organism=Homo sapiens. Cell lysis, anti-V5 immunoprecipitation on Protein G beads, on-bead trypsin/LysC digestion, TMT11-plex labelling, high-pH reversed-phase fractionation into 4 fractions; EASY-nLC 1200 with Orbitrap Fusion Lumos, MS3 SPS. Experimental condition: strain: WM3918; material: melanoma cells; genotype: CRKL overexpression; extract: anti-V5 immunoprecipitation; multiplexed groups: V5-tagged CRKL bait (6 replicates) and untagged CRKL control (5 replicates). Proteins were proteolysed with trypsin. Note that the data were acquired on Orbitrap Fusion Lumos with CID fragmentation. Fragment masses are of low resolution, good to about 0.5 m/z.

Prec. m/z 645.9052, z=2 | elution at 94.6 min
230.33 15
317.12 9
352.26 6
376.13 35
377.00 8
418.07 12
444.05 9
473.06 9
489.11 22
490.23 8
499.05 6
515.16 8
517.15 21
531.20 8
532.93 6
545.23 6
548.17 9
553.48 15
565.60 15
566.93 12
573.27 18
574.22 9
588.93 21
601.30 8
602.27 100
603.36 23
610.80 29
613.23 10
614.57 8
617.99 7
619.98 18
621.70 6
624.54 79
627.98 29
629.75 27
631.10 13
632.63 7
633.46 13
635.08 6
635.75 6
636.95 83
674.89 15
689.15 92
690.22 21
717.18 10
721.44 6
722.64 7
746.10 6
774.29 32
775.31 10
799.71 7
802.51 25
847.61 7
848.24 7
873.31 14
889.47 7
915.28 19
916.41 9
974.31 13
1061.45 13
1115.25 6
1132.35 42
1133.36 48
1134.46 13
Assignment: [+229.1629]-STVGDLLK[+229.1629] - 99%
PTMs: a TMT 6/10/11-plex tag on the N-terminus and a TMT 6/10/11-plex tag on K8
Theoretical neutral mass: 1289.7960 Da
Mass error: -0.2 ppm
Bond coverage: 6 of 7
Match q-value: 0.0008
Protein: Serine beta-lactamase-like protein LACTB, mitochondrial (LACTB, P83111)
Residues: 402-409
Termini: one end was not made by the enzyme
Order not shown by the fragments: none
Identified fragments:
230.33 15 unassigned
317.12 9 b1
352.26 6 unassigned
376.13 35 y1
377.00 8 y1+i
418.07 12 b2
444.05 9 unassigned
473.06 9 unassigned
489.11 22 a3 or y2
490.23 8 unassigned
499.05 6 b3-H2O
515.16 8 unassigned
517.15 21 b3
531.20 8 unassigned
532.93 6 unassigned
545.23 6 unassigned
548.17 9 unassigned
553.48 15 unassigned
565.60 15 unassigned
566.93 12 unassigned
573.27 18 unassigned
574.22 9 unassigned
588.93 21 unassigned
601.30 8 unassigned
602.27 100 y3
603.36 23 y3+i
610.80 29 unassigned
613.23 10 unassigned
614.57 8 unassigned
617.99 7 unassigned
619.98 18 unassigned
621.70 6 unassigned
624.54 79 unassigned
627.98 29 unassigned
629.75 27 unassigned
631.10 13 unassigned
632.63 7 unassigned
633.46 13 unassigned
635.08 6 unassigned
635.75 6 unassigned
636.95 83 precursor-H2O^2
674.89 15 unassigned
689.15 92 b5
690.22 21 b5+i
717.18 10 y4
721.44 6 unassigned
722.64 7 unassigned
746.10 6 unassigned
774.29 32 y5
775.31 10 y5+i
799.71 7 unassigned
802.51 25 unassigned
847.61 7 unassigned
848.24 7 unassigned
873.31 14 y6
889.47 7 unassigned
915.28 19 b7
916.41 9 b7+i
974.31 13 y7
1061.45 13 unassigned
1115.25 6 unassigned
1132.35 42 unassigned
1133.36 48 unassigned
1134.46 13 unassigned